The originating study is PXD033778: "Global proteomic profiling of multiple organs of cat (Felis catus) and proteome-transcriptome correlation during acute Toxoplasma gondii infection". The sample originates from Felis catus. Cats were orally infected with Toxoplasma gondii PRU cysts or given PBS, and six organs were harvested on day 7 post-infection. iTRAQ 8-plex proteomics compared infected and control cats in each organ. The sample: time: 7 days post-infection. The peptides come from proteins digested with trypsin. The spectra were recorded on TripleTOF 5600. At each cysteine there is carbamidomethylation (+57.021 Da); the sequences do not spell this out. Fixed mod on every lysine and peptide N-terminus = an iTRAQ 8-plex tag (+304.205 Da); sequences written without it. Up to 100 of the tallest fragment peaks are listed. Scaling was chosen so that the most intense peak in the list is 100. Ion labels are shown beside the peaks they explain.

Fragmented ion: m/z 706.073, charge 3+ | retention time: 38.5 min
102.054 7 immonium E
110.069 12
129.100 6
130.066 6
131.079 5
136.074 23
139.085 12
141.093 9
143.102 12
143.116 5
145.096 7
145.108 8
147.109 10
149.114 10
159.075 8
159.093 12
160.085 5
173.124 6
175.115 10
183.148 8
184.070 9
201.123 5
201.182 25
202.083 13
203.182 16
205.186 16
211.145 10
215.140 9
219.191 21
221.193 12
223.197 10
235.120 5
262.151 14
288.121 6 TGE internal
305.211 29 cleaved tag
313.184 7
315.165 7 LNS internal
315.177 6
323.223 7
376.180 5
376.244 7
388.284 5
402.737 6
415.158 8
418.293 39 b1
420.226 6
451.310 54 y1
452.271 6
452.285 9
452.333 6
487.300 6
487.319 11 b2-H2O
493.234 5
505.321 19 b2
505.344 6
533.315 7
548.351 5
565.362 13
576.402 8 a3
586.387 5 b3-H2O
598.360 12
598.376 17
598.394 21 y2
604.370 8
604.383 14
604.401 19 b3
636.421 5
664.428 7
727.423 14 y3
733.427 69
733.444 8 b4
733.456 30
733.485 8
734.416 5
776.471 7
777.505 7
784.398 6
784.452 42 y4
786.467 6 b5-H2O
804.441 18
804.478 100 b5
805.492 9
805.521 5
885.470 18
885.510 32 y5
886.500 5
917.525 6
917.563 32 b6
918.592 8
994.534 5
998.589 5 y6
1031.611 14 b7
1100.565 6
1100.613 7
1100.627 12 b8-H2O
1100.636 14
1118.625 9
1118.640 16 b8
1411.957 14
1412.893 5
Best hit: LSVEALNSLTGEFK
Conf.: 0.99
Modified residues: only the fixed ones
Theoretical neutral mass: 2115.2037 Da
Explained intensity: 39%
Cleavages seen: 13 of 13
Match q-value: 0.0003
Protein's organism: Felis catus
Order taken from the database: none